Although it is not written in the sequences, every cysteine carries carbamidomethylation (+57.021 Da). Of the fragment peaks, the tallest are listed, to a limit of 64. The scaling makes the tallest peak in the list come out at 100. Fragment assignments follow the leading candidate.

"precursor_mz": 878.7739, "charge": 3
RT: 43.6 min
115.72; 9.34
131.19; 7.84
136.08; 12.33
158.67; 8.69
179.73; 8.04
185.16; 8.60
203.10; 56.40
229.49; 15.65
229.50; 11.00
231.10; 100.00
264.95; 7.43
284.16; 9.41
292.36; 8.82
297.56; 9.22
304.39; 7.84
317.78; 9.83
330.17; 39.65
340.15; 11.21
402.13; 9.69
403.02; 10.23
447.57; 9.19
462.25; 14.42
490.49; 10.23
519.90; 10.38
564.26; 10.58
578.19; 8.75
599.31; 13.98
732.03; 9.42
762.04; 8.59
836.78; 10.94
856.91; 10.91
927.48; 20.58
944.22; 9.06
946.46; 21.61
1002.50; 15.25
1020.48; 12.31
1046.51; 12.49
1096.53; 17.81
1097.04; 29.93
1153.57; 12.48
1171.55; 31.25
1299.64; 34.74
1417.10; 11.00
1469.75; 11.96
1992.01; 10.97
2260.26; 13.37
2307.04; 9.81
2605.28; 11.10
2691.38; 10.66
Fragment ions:
462.25  y3
599.31  y4
927.48  y7
1171.55  y9
1299.64  y10
1469.75  y12
1002.50  y16 2+
1096.53  y18 2+
231.10  b2
330.17  b3
203.10  a2
136.08  immonium Y
1097.04  y18 2+ iso1
Putative IDs:
  TEVLTSLYEEAVKEDNTIHWTR 0.90
Mass error: +1.0 ppm; Matched intensity: 51%; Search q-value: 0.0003; From protein: Alpha-2-macroglobulin (A2M, Q7SIH1); Position in protein: 1201-1222; Protein's organism: Bos taurus

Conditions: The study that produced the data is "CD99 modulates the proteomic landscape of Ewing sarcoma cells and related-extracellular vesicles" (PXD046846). Source species: Homo sapiens. Recorded for this sample: strain: TC-71; material: extracellular vesicles from cell culture medium; health: Ewing sarcoma; medium: IMDM with 10% vesicle-depleted fetal bovine serum; time: 24 h conditioning; extract: RIPA lysate, tryptic digest. Peptides were produced with trypsin as the protease. Spectra from Q Exactive.